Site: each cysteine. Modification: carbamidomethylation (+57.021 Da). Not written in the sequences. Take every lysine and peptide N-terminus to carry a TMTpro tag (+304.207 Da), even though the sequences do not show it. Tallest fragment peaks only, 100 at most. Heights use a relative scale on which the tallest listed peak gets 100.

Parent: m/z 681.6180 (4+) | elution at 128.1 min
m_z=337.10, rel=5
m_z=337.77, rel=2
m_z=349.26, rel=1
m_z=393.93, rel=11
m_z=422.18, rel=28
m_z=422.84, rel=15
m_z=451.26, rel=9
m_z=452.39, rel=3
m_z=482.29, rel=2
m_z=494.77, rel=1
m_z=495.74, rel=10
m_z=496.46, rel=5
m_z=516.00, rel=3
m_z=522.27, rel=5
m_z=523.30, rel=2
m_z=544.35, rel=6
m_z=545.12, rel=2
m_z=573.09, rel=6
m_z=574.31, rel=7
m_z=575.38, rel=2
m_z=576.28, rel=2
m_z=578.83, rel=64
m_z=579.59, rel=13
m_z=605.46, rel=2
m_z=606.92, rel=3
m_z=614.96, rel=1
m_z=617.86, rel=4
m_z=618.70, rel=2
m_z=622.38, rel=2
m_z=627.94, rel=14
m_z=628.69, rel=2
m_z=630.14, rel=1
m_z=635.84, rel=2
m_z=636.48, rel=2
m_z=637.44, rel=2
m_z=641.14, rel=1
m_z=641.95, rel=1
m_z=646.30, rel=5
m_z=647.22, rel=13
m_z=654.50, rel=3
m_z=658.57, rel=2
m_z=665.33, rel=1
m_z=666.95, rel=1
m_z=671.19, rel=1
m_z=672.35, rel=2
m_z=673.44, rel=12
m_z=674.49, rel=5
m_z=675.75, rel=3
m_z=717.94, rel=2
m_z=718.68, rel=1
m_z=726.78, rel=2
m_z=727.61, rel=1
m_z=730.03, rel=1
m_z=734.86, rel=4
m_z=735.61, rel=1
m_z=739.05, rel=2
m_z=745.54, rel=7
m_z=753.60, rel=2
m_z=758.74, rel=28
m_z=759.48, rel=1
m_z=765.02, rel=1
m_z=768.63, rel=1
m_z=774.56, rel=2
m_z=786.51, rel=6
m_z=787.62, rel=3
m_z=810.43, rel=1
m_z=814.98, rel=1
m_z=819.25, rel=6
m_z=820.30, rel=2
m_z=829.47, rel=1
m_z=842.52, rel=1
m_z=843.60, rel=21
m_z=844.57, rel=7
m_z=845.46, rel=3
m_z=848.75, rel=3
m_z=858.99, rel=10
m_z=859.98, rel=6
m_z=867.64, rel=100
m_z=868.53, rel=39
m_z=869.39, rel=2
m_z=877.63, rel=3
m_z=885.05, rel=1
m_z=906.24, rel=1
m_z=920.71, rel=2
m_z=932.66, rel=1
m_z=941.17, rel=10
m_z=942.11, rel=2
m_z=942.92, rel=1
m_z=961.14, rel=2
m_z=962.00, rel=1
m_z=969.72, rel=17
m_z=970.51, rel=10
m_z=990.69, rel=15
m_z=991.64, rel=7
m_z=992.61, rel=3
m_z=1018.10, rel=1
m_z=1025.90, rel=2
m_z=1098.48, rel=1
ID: GLVVLGFPCNQFGHQENAK (confident)
Formula: C110[13C]14H193N29[15N]4O33S | Matched intensity: 52% | Bonds covered: 8 of 18 | Species: Homo sapiens | Stretches of unproven order: G1-V3, P8-Q11, F12-N17
Assignments:
y1	451.26
y2	522.27
y8++	617.86
y12++	867.64
y12+++	578.83
y13++	941.17
y13+++	627.94
y14++	969.72
b3	574.31
b4	673.44
b5	786.51
b5++	393.93
b6	843.60
b7	990.69
b11++	745.54
y1 13C	452.39
y2 13C	523.30
b3 13C	575.38
b4 13C	674.49
b5 13C	787.62
b6 13C	844.57
b7 13C	991.64

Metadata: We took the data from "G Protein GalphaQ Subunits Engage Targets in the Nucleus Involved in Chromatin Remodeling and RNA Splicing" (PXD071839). The biological source of the sample is Homo sapiens. Sample details: strain: HEK293A; material: cells; extract: streptavidin pulldown of biotinylated proteins; multiplexed conditions: Galphaq(Q209L)-TurboID, Galphaq(wild type)-TurboID, TurboID-CaaX control. Digestion of the proteins employed trypsin. These are CID spectra acquired on Orbitrap Fusion. Low-resolution MS/MS; allow 0.5 m/z on fragment masses.